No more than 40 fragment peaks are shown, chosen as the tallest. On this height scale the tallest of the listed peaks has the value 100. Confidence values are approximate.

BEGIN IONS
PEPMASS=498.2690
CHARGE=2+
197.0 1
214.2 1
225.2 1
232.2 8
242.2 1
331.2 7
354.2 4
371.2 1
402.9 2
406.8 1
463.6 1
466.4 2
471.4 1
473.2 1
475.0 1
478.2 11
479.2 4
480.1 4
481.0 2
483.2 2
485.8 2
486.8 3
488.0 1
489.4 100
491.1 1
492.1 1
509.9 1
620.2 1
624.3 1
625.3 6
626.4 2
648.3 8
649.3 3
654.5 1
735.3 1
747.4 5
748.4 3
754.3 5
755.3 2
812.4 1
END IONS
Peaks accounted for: 232.2 -> y2 +GR | 331.2 -> y3 +V | 478.2 -> y4 +F | 625.3 -> y5 +F | 754.3 -> y6 +E | 354.2 -> b3-NH3 | 648.3 -> b5-NH3 | 747.4 -> b6-NH3 | 489.4 -> prec-H2O++ | 479.2 -> y4 iso1 | 626.4 -> y5 iso1 | 649.3 -> b5-NH3 iso1 | 748.4 -> b6-NH3 iso1 | 755.3 -> y6 iso1
First choice: QLEFFVGR [0.99]
Chemical formula: C47H70N12O12
Theoretical neutral mass: 994.5236 Da
Backbone bonds with an ion: 5 of 7
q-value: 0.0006
Observed mass: 994.523 Da

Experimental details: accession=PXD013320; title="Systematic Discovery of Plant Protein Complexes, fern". Source organism: Ceratopteris richardii. The sample: run type: fraction series; material: frond extract; extract: native extract, size exclusion chromatography. Proteins were digested with trypsin. The instrument in this experiment was Orbitrap Fusion. MS2 resolution: low (0.5 m/z tolerance).